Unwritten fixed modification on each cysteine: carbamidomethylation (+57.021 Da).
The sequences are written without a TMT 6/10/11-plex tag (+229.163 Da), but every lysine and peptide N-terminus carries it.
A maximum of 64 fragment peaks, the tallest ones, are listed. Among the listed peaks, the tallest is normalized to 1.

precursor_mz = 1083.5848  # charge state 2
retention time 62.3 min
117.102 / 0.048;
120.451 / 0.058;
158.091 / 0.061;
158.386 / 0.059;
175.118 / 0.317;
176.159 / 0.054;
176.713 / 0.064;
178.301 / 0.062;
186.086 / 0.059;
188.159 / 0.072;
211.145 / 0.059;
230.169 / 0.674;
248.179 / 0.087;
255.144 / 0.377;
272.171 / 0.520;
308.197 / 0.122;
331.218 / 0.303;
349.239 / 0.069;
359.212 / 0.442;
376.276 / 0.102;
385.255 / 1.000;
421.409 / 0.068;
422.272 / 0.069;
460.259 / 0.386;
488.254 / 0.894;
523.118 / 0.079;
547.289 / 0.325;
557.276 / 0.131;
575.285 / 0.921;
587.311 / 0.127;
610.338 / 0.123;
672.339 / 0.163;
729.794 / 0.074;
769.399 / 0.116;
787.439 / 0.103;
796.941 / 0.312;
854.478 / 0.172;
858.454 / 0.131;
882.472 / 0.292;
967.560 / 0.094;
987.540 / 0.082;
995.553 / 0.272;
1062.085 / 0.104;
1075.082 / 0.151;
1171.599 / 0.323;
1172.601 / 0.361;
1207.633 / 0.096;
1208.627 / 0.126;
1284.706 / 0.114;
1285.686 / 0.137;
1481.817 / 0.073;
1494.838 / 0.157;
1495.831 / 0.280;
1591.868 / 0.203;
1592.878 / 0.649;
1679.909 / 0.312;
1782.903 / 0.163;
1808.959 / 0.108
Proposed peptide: EESPPLIGQQATVSDIPR
Posterior probability: 99%
Competing matches: none
Modified residues: only the fixed ones
Monoisotopic mass: 2165.1531 Da
Share of listed intensity explained: 75%
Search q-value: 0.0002
From protein: Fibronectin (Fn1, P11276)
Taxon: Mus musculus
Precursor neutral mass: 2165.155 Da
Residues whose order the peaks leave open: G8-Q10, T12-V13, S14-D15
Ions assigned: {"175.118": "y1", "272.171": "y2", "385.255": "y3", "587.311": "y5", "787.439": "y7", "858.454": "y8", "1171.599": "y11", "1284.706": "y12", "1494.838": "y14", "1591.868": "y15", "359.212": "b1", "488.254": "b2", "575.285": "b3", "672.339": "b4", "769.399": "b5", "882.472": "b6", "995.553": "b7", "158.091": "y1-NH3", "255.144": "y2-NH3", "557.276": "b3-H2O", "331.218": "a1", "460.259": "a2", "547.289": "a3", "854.478": "a6", "967.560": "a7", "1075.082": "p-NH3++", "186.086": "internal GQ", "211.145": "internal PL", "308.197": "internal PPL", "230.169": "cleaved tag", "1172.601": "y11 M+1", "1495.831": "y14 M+1"}

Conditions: Species listed for the study: Homo sapiens and Mus musculus. Lysis, reduction/alkylation, SP3 trypsin digestion, TMT isobaric labelling, pooling, offline high pH reversed-phase fractionation; nanoLC C18 with DDA on Orbitrap Fusion Lumos, positive mode. The sample: method: TMT isobaric labelling, high pH reversed-phase fractionation, nanoLC-MS/MS DDA; fraction: fraction 7. Proteins were cut into peptides with trypsin. Fragmentation was carried out by HCD.